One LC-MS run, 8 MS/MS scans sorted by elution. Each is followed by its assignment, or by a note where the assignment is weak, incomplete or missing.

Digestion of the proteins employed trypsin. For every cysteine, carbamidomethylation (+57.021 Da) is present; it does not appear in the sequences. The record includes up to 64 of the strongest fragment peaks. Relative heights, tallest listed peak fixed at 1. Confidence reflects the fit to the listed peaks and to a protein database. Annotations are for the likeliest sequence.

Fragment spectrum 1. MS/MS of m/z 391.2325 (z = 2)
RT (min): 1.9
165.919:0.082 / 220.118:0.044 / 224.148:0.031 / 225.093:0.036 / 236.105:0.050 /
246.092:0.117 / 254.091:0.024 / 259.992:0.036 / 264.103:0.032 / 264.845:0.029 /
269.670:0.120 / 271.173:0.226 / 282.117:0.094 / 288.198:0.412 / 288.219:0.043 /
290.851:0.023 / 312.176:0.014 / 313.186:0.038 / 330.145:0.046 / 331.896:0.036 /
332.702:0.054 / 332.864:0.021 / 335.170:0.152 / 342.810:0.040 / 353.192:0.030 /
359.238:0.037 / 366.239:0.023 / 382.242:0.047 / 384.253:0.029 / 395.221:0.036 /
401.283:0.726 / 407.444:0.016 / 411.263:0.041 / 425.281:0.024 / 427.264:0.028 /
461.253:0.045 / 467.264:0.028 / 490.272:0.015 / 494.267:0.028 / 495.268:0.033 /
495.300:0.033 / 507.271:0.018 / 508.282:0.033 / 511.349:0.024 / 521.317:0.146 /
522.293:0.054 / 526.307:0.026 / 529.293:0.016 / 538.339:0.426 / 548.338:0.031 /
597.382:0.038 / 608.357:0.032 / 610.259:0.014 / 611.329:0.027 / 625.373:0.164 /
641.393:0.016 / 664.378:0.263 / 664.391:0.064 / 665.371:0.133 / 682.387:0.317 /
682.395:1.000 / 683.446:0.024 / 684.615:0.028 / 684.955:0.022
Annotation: y2 +IR 288.20, y3 +I 401.28, y4 +H 538.34, y4++ 269.67, y5 +S 625.37, y5++ 313.19, y6 +G 682.40, b5 494.27, y2-NH3 271.17, y3-NH3 384.25, y4-NH3 521.32, y5-NH3 608.36, y6-H2O 664.39, y6-NH3 665.37, y6-H2O++ 332.70, int(GSH) 282.12
Leading candidate: VGSHIIR - 0.90
Precursor error: -13.0 ppm

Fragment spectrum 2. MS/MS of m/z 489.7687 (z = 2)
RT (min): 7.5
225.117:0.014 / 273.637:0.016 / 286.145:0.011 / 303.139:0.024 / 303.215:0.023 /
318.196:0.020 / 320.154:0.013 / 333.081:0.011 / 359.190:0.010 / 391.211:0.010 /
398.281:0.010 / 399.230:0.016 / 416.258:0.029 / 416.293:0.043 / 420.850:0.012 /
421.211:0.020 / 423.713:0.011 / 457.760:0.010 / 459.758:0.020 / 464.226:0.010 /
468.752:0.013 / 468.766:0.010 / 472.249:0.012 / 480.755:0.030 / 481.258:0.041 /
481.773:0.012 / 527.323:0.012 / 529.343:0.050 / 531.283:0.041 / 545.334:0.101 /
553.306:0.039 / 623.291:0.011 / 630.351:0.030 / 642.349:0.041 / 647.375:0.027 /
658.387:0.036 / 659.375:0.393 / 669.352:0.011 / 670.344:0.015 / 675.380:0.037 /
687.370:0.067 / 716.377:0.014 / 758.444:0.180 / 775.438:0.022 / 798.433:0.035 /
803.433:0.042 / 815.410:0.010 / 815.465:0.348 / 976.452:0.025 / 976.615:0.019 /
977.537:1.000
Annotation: y3 +LRK 416.29, y4 +E 545.33, y5 +N 659.38, y6 +V 758.44, y7 +G 815.47, b3 +YGV 320.15, y3-H2O 398.28, y4-H2O 527.32, y5-NH3 642.35, y7-NH3 798.43, y7-H2O++ 399.23, prec-NH3++ 481.26
Leading candidate: YGVNELRK - 0.99
Precursor error: -6.7 ppm

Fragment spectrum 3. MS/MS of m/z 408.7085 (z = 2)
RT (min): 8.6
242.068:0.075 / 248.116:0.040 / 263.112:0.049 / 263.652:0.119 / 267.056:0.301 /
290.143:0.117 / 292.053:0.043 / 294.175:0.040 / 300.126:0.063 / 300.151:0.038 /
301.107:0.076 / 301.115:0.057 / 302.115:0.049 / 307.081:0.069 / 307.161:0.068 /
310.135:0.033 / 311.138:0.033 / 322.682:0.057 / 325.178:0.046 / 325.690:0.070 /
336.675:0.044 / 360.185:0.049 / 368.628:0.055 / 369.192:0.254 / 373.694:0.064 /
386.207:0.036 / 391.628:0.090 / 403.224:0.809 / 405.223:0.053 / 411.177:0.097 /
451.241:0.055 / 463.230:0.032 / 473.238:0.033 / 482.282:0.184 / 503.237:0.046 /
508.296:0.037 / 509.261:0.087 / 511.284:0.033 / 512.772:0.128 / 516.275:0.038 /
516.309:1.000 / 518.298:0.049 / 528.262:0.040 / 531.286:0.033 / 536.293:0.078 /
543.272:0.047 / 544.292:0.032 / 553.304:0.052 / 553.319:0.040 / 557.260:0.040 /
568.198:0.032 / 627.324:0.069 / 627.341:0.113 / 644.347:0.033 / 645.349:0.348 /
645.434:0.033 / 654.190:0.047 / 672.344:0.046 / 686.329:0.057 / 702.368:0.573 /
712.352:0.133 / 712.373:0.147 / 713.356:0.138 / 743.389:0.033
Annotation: y2 +DR 290.14, y3 +L 403.22, y4 +L 516.31, y5 +E 645.35, y6 +G 702.37, b3 +NGE 301.12, y5-H2O 627.34, b5-H2O 509.26, int(GEL) 300.15
Leading candidate: NGELLDR - 0.85
Precursor error: -13.8 ppm | Protein: Cadherin-related family member 2 (CDHR2, Q9BYE9)

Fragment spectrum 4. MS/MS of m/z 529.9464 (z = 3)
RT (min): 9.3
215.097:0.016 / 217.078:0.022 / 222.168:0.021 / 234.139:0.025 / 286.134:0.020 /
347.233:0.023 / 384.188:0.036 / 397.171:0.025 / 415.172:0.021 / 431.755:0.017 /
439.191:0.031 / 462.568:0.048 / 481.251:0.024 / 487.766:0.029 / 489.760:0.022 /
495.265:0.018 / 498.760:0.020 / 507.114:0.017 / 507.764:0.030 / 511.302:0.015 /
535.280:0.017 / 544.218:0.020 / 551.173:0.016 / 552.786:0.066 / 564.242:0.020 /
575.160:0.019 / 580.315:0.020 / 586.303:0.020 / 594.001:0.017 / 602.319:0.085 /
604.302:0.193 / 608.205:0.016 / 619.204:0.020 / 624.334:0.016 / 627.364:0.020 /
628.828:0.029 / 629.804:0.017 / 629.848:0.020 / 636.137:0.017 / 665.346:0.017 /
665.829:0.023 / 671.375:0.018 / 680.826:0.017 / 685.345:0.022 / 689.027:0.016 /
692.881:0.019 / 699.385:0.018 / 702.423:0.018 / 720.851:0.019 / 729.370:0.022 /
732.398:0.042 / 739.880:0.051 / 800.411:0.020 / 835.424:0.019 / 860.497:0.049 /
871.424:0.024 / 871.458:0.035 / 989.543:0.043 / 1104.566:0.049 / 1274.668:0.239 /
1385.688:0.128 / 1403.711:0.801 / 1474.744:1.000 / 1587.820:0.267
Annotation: none
Leading candidate: unidentified

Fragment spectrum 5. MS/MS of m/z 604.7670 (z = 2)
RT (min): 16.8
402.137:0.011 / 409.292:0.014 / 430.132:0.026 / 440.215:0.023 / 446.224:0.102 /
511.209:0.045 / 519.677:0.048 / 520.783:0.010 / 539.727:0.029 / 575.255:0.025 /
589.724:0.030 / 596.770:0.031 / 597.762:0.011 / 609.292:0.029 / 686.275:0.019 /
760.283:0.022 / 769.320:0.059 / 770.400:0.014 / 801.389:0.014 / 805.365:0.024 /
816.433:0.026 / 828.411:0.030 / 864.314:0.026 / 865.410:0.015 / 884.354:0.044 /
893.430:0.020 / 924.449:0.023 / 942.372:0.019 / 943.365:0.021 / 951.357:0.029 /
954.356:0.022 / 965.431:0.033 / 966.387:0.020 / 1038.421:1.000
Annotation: none
Leading candidate: no reliable match

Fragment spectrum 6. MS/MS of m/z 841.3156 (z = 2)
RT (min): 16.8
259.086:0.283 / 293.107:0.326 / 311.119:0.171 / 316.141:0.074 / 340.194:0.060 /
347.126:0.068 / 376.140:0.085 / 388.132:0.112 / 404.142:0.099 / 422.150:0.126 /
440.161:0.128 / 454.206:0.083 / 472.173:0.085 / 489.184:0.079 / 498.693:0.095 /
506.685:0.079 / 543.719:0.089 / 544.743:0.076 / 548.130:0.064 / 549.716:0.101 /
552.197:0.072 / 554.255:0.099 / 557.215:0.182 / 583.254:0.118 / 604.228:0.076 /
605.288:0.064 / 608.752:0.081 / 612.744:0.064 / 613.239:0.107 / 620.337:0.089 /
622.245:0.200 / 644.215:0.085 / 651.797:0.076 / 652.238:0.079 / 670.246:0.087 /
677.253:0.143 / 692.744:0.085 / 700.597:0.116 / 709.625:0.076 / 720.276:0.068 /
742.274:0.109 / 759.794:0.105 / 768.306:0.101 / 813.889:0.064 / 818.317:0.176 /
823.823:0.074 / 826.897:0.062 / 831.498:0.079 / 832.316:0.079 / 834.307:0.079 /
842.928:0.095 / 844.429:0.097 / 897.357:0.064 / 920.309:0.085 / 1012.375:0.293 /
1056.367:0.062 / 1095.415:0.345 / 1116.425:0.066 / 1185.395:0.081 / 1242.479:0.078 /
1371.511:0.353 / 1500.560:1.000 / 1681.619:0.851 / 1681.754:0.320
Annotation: y2 +EY 311.12, y3 +E 440.16, y5 +TE 670.25, b7 768.31, b8 +E 897.36, b9 +D 1012.38, b9++ 506.69, b10++ +T 557.22, b11 +E 1242.48, b12 +E 1371.51, b13 +E 1500.56, y2-H2O 293.11, y3-H2O 422.15, y5-H2O 652.24, b10-H2O 1095.42, b11-H2O++ 612.74, b12-H2O++ 677.25, prec-H2O++ 832.32, prec 1681.62, int(EEE) 388.13
Leading candidate: SDIHEGEEDTEEEY - 0.95
Precursor error: -6.4 ppm

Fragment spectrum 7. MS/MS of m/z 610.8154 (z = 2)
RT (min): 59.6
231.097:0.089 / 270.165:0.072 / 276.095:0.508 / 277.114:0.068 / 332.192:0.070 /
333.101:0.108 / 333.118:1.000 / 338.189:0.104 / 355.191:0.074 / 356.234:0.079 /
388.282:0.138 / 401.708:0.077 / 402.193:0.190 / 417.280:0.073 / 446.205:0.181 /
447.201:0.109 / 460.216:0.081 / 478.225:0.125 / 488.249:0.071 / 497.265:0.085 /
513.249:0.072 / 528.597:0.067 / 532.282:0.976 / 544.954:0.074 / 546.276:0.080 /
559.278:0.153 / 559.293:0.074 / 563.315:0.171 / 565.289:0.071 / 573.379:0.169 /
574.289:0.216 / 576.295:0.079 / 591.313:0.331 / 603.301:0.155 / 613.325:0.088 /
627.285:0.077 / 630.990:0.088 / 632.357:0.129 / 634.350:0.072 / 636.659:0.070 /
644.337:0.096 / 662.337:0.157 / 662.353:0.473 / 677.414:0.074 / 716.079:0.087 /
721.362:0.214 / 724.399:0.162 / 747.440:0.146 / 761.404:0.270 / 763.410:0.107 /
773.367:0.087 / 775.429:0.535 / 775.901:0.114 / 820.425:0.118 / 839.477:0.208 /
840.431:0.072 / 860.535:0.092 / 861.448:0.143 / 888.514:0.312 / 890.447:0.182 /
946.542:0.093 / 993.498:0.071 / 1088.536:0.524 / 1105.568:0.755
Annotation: y5 662.35, y6 +I 775.43, y7 +I 888.51, b3 +TCA 333.12, b4 +I 446.21, b5 +I 559.29, y5-H2O 644.34
Leading candidate: TCAIICEIIK - 0.30

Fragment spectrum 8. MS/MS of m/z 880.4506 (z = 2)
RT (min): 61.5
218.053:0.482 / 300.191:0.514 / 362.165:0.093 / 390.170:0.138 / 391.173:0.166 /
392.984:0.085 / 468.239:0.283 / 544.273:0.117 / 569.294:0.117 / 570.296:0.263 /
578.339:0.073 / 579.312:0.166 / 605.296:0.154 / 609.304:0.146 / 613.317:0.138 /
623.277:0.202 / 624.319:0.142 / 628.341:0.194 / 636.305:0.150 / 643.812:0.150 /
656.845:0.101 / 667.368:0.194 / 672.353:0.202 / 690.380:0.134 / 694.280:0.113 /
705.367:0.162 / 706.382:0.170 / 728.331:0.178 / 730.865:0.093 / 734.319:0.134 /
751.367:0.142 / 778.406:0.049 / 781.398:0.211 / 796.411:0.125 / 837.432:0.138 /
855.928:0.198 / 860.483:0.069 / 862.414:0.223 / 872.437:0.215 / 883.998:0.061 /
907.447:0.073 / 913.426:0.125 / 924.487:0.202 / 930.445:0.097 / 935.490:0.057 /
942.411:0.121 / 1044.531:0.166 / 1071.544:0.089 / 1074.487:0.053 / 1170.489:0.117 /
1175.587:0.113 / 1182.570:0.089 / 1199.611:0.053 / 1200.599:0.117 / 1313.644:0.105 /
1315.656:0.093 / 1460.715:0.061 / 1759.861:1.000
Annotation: none
Leading candidate: no reliable match